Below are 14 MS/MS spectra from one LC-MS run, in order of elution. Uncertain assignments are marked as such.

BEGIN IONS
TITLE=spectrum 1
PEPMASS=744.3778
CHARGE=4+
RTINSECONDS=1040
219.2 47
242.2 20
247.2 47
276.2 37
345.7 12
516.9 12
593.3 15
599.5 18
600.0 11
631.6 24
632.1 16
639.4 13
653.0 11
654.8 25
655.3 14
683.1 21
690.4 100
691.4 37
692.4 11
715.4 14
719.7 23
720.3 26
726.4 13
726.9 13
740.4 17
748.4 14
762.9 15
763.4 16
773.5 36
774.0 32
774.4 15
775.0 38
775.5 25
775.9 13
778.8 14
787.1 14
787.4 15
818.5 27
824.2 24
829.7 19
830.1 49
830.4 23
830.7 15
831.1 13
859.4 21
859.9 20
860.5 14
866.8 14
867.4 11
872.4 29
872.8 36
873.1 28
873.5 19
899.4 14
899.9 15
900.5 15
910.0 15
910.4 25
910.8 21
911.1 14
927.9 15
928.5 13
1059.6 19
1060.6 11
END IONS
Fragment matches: 276.2 (y2 +TR) | 593.3 (y5 +STE) | 690.4 (y6 +P) | 818.5 (y7 +K) | 1059.6 (y9 +KI) | 773.5 (y13^2) | 859.4 (y15^2 +GD) | 927.9 (y16^2 +H) | 653.0 (y17^3 +T) | 830.1 (y22^3) | 872.8 (y23^3 +K) | 910.4 (y24^3 +L) | 247.2 (b2 +VF) | 219.2 (a2) | 715.4 (b13^2 or b6-NH3) | 691.4 (y6 isotope) | 1060.6 (y9 isotope)
Rank 1: VFLKEDTGETHGDTRNDKIKPSTETR
Confidence: 0.99
Calculated mass: 2973.4792 Da

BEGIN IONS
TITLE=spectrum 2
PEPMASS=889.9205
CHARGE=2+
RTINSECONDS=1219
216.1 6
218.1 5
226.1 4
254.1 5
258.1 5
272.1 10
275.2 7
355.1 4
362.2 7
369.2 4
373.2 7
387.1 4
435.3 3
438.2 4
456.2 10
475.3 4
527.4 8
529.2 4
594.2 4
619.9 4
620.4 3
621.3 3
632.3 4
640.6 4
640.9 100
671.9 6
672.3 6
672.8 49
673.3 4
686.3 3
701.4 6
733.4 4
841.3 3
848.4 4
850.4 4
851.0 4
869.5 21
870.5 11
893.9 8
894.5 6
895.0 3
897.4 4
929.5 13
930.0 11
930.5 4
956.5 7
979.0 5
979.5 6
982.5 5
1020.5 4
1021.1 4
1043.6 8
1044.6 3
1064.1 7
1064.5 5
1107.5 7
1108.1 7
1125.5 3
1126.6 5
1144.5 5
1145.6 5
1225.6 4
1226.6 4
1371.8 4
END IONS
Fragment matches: no assignments
Rank 1: none found

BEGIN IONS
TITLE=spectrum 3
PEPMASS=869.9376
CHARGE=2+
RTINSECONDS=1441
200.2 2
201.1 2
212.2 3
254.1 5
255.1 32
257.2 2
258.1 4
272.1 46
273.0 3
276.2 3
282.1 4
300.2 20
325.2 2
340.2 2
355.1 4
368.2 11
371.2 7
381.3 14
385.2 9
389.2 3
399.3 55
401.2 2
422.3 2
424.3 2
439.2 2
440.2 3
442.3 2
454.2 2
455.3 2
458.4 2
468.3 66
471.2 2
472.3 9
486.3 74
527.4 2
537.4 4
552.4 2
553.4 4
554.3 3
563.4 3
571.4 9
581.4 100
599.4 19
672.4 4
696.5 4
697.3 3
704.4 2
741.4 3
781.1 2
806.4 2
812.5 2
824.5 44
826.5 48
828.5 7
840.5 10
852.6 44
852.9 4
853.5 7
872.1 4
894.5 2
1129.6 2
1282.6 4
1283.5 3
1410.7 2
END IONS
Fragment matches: 276.2 (y2 +EK) | 389.2 (y3 +I) | 704.4 (y6 +AML) | 1282.6 (y11) | 1410.7 (y12 +K) | 201.1 (b2 +EA) | 258.1 (y2-H2O) | 371.2 (y3-H2O) | 439.2 (b4-H2O) | 440.2 (b4-NH3) | 527.4 (b5-NH3) | 1283.5 (y11 isotope)
Rank 1: EAKKSFNDDAMLIEK
Confidence: 0.90
Calculated mass: 1737.8607 Da

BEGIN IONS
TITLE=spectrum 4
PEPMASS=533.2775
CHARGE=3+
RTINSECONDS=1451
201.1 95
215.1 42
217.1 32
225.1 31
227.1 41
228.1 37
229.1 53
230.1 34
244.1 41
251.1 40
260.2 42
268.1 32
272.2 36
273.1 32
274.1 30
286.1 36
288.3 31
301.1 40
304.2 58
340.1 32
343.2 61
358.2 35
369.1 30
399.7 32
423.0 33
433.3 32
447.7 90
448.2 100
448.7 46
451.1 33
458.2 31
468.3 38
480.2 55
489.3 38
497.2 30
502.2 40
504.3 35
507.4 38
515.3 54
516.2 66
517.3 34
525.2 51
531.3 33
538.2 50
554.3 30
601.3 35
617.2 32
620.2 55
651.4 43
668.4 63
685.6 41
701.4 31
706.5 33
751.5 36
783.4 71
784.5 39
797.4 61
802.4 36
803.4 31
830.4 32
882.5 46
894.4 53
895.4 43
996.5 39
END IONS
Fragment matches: 260.2 (y2 +LK) | 531.3 (y5 +SAL) | 668.4 (y6 +H) | 783.4 (y7 +D) | 882.5 (y8 +V) | 996.5 (y9 +N) | 620.2 (y11^2 +NE) | 554.3 (y10-H2O^2) | 784.5 (y7 isotope)
Rank 1: ASSLNENVDHSALLK
Confidence: 0.85
Calculated mass: 1596.8107 Da

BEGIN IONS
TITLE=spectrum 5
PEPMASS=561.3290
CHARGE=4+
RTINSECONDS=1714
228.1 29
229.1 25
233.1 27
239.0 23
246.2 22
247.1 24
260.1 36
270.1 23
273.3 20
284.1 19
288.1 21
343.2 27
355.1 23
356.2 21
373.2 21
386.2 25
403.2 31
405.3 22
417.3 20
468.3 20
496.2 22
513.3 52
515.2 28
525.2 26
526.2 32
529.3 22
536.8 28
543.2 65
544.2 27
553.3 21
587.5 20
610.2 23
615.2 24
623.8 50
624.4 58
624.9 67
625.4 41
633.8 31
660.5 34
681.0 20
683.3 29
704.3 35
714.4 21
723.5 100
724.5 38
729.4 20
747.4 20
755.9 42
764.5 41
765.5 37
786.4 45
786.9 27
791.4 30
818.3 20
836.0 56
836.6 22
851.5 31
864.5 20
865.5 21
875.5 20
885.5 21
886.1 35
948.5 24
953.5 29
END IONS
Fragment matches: 513.3 (y4) | 723.5 (y6 +PI) | 851.5 (y7 +K) | 786.4 (y13^2) | 836.0 (y14^2 +V) | 885.5 (y15^2 +V) | 623.8 (y16^3 +V) | 273.3 (b3 +NAS) | 865.5 (b16^2) | 724.5 (y6 isotope)
Rank 1: NASTVVVSDKYNLKPIPLKR
Confidence: 0.90
Calculated mass: 2241.2845 Da

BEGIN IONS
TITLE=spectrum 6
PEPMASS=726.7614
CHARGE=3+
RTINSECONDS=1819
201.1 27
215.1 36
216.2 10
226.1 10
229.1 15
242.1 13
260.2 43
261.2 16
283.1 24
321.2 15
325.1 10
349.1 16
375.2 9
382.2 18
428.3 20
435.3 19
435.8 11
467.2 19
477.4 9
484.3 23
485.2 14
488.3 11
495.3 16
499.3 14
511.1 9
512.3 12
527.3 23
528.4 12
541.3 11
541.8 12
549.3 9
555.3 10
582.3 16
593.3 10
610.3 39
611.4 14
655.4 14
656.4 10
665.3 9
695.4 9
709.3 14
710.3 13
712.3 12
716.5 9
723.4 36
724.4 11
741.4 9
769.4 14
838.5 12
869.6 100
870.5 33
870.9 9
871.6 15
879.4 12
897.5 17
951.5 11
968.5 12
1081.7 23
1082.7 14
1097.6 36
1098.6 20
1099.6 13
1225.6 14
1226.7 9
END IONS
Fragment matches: 260.2 (y2 +IK) | 375.2 (y3 +D) | 488.3 (y4 +I) | 869.6 (y8) | 435.3 (y8^2) | 1097.6 (y10 +PM) | 549.3 (y10^2) | 1225.6 (y12 +GA) | 428.3 (b4) | 527.3 (b5 +V) | 477.4 (b9^2) | 1081.7 (b11 +GA) | 541.3 (b11^2) | 723.4 (b15-H2O^2) | 655.4 (b6 or b13^2) | 870.5 (y8 isotope) | 1082.7 (b11 isotope) | 1098.6 (y10 isotope) | 1226.7 (y12 isotope)
Rank 1: ALKDVKGQIGAPMPGKVIDIK
Confidence: 0.99
Calculated mass: 2177.2606 Da

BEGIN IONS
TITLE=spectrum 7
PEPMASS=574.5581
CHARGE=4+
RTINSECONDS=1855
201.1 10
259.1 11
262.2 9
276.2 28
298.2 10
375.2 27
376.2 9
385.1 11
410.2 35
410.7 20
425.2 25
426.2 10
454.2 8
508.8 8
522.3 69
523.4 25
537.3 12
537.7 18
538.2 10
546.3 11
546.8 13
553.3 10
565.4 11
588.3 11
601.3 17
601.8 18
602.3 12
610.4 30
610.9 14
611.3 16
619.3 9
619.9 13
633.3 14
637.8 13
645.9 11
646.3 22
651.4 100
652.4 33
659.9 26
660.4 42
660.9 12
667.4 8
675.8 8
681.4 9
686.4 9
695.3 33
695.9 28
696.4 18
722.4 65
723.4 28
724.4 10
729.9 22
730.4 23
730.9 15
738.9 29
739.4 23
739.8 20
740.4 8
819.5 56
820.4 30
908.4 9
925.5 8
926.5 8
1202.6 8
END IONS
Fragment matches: 276.2 (y2 +TR) | 375.2 (y3 +V) | 522.3 (y4 +F) | 651.4 (y5 +E) | 722.4 (y6 +A) | 819.5 (y7 +P) | 410.2 (y7^2) | 610.4 (b10^2) | 660.4 (b11^2 +V) | 695.3 (b12^2 +A) | 738.9 (b13^2 +S) | 633.3 (y5-H2O) | 601.3 (b10-H2O^2) | 686.4 (b12-H2O^2) | 729.9 (b13-H2O^2) | 376.2 (y3 isotope) | 523.4 (y4 isotope) | 652.4 (y5 isotope) | 723.4 (y6 isotope) | 820.4 (y7 isotope)
Rank 1: KKIDSQRDFTVASPAEFVTR
Confidence: 0.99
Calculated mass: 2294.2019 Da

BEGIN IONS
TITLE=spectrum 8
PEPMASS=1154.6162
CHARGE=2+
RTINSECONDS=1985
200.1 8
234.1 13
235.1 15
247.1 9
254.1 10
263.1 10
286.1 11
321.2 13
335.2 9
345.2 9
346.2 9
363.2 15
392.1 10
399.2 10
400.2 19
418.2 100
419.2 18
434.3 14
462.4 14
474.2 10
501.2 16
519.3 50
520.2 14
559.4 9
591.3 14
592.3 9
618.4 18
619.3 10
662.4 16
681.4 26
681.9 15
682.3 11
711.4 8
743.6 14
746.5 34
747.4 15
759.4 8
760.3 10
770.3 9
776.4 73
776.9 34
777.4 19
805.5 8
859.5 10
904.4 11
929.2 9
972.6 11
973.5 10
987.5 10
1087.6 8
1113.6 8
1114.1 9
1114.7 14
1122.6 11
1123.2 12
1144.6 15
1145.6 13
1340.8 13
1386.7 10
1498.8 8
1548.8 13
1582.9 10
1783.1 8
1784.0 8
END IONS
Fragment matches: 234.1 (y2 +SK) | 321.2 (y3 +S) | 418.2 (y4 +P) | 519.3 (y5 +T) | 618.4 (y6 +V) | 746.5 (y7 +K) | 859.5 (y8 +I) | 972.6 (y9 +L) | 1087.6 (y10 +D) | 1144.6 (y11 +G) | 200.1 (b2 +KA) | 363.2 (b3 +Y) | 462.4 (b4 +V) | 591.3 (b5 +E) | 662.4 (b6 +A) | 776.4 (b7 +N) | 904.4 (b8 +Q) | 400.2 (y4-H2O) | 501.2 (y5-H2O) | 1386.7 (y13-H2O) | 345.2 (b3-H2O) | 759.4 (b7-NH3) | 335.2 (a3) | 434.3 (a4) | 419.2 (y4 isotope) | 520.2 (y5 isotope) | 747.4 (y7 isotope)
Rank 1: KAYVEANQM(ox)LGDLIKVTPSSK
Confidence: 0.99
Calculated mass: 2307.2144 Da

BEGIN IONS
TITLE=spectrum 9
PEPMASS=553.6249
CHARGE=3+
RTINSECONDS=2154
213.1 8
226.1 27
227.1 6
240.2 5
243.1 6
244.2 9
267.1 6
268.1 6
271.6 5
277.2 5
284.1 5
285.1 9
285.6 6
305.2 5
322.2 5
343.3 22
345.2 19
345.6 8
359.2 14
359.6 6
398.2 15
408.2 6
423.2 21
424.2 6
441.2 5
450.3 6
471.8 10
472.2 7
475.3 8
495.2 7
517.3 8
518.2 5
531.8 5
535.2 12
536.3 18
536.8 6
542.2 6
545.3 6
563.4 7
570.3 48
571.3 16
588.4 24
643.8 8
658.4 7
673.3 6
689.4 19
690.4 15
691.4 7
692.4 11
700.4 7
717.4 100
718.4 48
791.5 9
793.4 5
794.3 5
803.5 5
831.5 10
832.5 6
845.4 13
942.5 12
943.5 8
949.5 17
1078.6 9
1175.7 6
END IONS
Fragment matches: 322.2 (y2 +FR) | 845.4 (y6) | 285.1 (b2 +FH) | 441.2 (b3 +R) | 305.2 (y2-NH3) | 267.1 (b2-H2O) | 542.2 (a4) | 689.4 (a5) | 359.2 (b5^2 or y5^2) | 471.8 (b7^2 or y7^2) | 536.3 (b8-H2O^2 or y8-H2O^2) | 570.3 (y4 or b4) | 717.4 (y5 or b5) | 942.5 (y7 or b7)
Rank 1: FHREFPKFFTFR
Confidence: 0.99
Calculated mass: 1657.8518 Da

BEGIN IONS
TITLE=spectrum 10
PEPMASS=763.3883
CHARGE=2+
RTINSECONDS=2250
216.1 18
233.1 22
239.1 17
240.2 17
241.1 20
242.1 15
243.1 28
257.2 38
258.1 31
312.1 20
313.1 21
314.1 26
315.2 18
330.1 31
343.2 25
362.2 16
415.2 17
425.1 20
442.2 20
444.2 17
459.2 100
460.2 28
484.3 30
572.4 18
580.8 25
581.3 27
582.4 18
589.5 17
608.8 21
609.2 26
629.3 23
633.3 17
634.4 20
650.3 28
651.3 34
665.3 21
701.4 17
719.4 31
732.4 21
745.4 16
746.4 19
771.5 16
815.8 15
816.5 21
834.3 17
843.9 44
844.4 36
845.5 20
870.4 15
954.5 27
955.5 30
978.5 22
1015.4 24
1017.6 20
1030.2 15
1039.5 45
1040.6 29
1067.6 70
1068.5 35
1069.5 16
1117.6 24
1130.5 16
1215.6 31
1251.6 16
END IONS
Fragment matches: no assignments
Rank 1: none found

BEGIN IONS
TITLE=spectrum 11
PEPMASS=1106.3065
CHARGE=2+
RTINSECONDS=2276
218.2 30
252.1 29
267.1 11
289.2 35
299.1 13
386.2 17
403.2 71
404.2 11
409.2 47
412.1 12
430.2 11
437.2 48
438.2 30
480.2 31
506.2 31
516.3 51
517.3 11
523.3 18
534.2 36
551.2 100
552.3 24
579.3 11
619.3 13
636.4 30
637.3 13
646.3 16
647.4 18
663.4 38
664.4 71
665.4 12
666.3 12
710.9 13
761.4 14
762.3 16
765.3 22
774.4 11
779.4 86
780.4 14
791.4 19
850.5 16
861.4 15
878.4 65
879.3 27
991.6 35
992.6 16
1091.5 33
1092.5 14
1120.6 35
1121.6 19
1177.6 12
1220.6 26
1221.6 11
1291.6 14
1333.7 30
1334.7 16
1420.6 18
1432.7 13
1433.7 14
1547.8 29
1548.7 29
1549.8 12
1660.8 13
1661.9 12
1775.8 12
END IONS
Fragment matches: no assignments
Rank 1: no reliable match

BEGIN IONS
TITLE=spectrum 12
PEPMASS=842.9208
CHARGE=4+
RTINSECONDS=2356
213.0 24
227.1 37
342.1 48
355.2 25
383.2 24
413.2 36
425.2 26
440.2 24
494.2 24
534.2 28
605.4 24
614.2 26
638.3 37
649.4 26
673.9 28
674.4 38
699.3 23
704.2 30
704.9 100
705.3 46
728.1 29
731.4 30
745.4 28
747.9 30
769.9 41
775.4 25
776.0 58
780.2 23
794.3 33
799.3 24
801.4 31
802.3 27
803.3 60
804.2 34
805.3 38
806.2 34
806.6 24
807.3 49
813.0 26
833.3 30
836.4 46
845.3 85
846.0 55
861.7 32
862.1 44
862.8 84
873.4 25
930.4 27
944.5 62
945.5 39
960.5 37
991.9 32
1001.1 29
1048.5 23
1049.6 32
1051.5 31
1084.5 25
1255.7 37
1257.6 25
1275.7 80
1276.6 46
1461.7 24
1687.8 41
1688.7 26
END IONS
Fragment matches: 806.6 (y6) | 1049.6 (y8 +KD) | 1275.7 (y10 +PE) | 638.3 (y10^2) | 673.9 (y11^2 +A) | 1461.7 (y12 +D) | 731.4 (y12^2) | 1687.8 (y14 +PE) | 944.5 (y16^2 +SI) | 1001.1 (y17^2 +L) | 745.4 (b6) | 873.4 (b7 +Q) | 930.4 (b8 +G) | 1255.7 (b11 +PVE) | 1257.6 (y10-H2O) | 1048.5 (y18-H2O^2) | 1276.6 (y10 isotope) | 1688.7 (y14 isotope)
Rank 1: MKEEQVQGPVELLSIPEDAPEKDWTSREK
Confidence: 0.90
Calculated mass: 3367.6606 Da

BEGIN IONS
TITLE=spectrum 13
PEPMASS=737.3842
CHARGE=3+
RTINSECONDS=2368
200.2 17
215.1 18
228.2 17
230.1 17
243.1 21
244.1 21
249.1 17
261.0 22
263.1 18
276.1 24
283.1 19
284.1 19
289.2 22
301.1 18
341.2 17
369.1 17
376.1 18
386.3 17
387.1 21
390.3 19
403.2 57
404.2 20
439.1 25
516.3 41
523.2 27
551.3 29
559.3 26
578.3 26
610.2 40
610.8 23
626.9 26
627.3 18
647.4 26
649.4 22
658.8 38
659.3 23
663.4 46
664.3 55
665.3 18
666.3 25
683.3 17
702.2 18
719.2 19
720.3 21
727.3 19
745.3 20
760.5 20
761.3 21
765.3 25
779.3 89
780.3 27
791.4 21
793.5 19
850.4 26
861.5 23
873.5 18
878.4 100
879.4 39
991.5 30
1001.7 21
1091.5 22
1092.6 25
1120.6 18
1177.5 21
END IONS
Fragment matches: no assignments
Rank 1: unassigned

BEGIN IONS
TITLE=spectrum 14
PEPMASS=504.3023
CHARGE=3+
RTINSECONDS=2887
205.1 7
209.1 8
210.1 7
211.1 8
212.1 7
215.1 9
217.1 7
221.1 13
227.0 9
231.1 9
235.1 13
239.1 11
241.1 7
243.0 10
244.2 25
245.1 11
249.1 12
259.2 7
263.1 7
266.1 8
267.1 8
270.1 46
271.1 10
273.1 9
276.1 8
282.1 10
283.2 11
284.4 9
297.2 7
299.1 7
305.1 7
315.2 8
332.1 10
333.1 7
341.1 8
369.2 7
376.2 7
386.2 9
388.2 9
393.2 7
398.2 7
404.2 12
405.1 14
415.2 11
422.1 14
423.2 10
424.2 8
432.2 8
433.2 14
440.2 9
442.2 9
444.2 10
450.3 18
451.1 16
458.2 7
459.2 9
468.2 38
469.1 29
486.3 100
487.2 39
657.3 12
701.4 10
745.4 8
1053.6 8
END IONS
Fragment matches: no assignments
Rank 1: unassigned

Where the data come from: The sample originates from Homo sapiens. Proximity labeling with split TurboID in HEK293A cells co-transfected with NTD-RRP1B and CTD-PP1g, labeled with biotin for 4 h, to identify proteins near the RRP1B–PP1γ complex. Biotinylated proteins were affinity-purified and either digested on-bead or separated by SDS-PAGE. Streptavidin-agarose affinity purification of biotinylated proteins from one 15 cm dish; on-bead tryptic digestion; LC-MS/MS on LTQ Orbitrap with 45 or 60 min gradients; MaxQuant analysis. Experimental condition: strain: HEK293A; material: cells; genotype: co-transfected NTD-RRP1B and CTD-PP1g split TurboID; treatment: biotin labeling; time: 4 h biotin labeling; extract: streptavidin affinity purification, on-bead digestion. Cleavage enzyme: trypsin. MS/MS on LTQ Orbitrap, fragmentation by HCD. Low-resolution MS/MS; allow 0.5 m/z on fragment masses.